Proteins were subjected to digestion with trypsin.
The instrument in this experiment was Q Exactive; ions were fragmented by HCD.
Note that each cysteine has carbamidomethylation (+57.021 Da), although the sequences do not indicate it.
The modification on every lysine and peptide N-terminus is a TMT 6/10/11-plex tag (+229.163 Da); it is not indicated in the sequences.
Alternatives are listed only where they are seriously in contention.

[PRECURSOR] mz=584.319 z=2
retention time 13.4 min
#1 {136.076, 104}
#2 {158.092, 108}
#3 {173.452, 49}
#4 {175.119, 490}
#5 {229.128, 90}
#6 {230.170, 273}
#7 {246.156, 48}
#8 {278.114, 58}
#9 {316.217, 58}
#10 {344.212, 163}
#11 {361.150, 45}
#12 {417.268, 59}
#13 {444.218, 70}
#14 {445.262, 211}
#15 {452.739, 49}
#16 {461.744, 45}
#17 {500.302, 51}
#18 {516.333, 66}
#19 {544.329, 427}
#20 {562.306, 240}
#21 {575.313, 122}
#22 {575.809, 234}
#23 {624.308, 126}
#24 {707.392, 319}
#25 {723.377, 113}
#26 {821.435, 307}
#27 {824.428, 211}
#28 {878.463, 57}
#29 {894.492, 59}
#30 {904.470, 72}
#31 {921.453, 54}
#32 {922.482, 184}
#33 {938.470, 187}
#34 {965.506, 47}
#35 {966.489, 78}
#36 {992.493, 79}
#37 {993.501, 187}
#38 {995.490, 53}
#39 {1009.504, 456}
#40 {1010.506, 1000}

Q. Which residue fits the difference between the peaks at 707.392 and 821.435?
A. Here the gap is 114.043, a match for asparagine (N) with its residue mass of 114.043.

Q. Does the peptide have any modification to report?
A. None to report.

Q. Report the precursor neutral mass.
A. 1166.623 Da = 2 × (m/z − 1.00728).

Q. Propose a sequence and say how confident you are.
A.
  NTVYNTAR, 99%

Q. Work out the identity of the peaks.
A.
- Y immonium, 136.076
- y1-NH3, 158.092
- y1, 175.119
- y2-NH3, 229.128
- cleaved tag, 230.170
- y2, 246.156
- internal YN, 278.114
- a1, 316.217
- b1, 344.212
- a2, 417.268
- y4-NH3, 444.218
- b2, 445.262
- a3, 516.333
- b3, 544.329
- prec-H2O^2+, 575.313
- prec-NH3^2+, 575.809
- y5, 624.308
- b4, 707.392
- y6, 723.377
- b5, 821.435
- y7, 824.428
- a6, 894.492
- b6-H2O, 904.470
- b6, 922.482

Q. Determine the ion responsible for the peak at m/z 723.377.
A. m/z 723.377 is assigned as y6, that is, the last 6 residues (VYNTAR), charge 1+.

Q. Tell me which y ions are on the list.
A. y1, y2, y5, y6 and y7.

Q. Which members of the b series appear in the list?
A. b1, b2, b3, b4, b5 and b6.

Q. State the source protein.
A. Beta-galactosidase 1 (BGAL1, Q9SCW1), residues 416 to 423 (other genes whose proteins hold it: 4).